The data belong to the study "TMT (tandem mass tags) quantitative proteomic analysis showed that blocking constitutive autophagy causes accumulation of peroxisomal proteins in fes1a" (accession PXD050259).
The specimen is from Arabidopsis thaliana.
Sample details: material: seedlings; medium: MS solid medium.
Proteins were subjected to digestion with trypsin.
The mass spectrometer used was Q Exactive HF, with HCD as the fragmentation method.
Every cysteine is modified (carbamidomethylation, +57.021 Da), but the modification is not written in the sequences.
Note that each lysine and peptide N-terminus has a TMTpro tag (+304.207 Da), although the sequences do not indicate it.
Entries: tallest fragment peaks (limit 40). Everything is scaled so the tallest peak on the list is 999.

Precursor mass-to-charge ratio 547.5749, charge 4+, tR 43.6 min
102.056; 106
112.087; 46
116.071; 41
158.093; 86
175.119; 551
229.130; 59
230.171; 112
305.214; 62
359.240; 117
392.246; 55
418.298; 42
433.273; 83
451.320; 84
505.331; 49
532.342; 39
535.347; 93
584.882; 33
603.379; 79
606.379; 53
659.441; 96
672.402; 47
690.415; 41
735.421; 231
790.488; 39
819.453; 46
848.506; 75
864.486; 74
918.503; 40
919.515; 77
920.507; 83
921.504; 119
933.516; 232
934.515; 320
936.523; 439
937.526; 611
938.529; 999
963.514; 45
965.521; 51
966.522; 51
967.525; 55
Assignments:
451.320,y1 +K
535.347,y4++ +GEK
584.882,y5++ +V
433.273,y6+++ +E
418.298,b1 +I
532.342,b3 +GG
603.379,b4 +A
690.415,b5 +S
819.453,b6 +E
672.402,b5-H2O
102.056,imm(E)
305.214,whole tag
Assignment: IGGASEAEVGEKK (0.90)
Error: -1.1 ppm | Matched intensity: 14% | Bonds covered: 9 of 12 | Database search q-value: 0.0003 | Neutral mass: 2186.270 Da